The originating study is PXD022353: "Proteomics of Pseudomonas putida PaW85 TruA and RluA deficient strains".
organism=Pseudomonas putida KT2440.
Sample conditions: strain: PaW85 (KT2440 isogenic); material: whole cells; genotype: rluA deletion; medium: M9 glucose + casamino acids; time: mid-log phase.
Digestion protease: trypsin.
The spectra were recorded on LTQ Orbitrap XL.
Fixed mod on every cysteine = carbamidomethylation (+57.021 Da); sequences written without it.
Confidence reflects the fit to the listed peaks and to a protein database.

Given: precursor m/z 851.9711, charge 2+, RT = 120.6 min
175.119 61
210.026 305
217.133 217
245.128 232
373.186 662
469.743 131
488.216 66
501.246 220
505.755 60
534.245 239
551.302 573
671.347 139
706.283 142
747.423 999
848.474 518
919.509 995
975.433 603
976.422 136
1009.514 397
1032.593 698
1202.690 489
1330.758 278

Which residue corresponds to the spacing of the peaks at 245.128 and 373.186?
The observed gap, 128.058, agrees with the residue mass of glutamine (Q), 128.059.

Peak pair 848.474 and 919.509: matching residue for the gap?
Observed difference: 71.035. Matching residue: alanine (A). Residue mass: 71.037.

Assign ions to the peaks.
{"y1": 175.119, "y5": 551.302, "y7": 747.423, "y8": 848.474, "y9": 919.509, "y10": 1032.593, "y12": 1202.690, "y13": 1330.758, "b2": 245.128, "b3": 373.186, "b4": 501.246, "b6": 671.347, "a2": 217.133}

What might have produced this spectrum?
PFQQGLLATPVPAHAR
Chance of being right: 0.99

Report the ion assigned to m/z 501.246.
m/z: 501.246 | Ion: b4 | Description: the first 4 residues (PFQQ), charge 1+

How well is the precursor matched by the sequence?
That is an error of -2.2 ppm, since the calculated m/z is 851.9730.